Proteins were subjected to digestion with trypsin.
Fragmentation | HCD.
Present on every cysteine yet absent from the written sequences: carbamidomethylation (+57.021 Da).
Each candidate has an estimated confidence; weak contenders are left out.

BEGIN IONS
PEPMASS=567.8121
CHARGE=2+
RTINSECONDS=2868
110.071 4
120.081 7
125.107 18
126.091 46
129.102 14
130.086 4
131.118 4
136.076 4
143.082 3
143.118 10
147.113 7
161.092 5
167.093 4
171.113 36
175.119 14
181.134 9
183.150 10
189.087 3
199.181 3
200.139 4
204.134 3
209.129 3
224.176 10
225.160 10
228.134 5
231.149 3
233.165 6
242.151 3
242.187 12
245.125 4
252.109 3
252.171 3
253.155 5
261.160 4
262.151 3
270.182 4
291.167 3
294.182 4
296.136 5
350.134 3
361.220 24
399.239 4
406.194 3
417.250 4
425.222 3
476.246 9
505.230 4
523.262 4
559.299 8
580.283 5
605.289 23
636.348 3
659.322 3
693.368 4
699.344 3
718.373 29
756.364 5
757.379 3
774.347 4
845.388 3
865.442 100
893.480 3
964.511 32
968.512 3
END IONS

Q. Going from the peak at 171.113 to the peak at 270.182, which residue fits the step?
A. Here the gap is 99.069, a match for valine (V) with its residue mass of 99.068.

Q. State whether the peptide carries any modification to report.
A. Yes. Present: acetylation on the N-terminus.

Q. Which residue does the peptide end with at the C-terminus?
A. Arginine (R).

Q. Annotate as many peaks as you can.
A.
Imm-F	120.081
a1	143.118
b1	171.113
y1	175.119
int FI-CO	233.165
a2	242.187
y2-NH3	245.125
b2-H2O	252.171
b2-NH3	253.155
int FI	261.160
y2	262.151
b2	270.182
y3	361.220
b3-H2O	399.239
b3	417.250
y4	476.246
int FIED	505.230
p-NH3^2+	559.299
y5	605.289
y6	718.373
b6-NH3	757.379
y7	865.442
y8	964.511

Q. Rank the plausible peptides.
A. (ac)-KVFIEDVSR - 0.99

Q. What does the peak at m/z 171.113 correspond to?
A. m/z 171.113 is assigned as b1, that is, the first residue (K), charge 1+.

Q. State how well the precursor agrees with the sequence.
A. By calculation the m/z is 567.8113, which means an error of +1.4 ppm.

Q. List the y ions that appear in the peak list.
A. y1, y2, y3, y4, y5, y6, y7 and y8.

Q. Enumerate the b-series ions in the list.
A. b1, b2 and b3.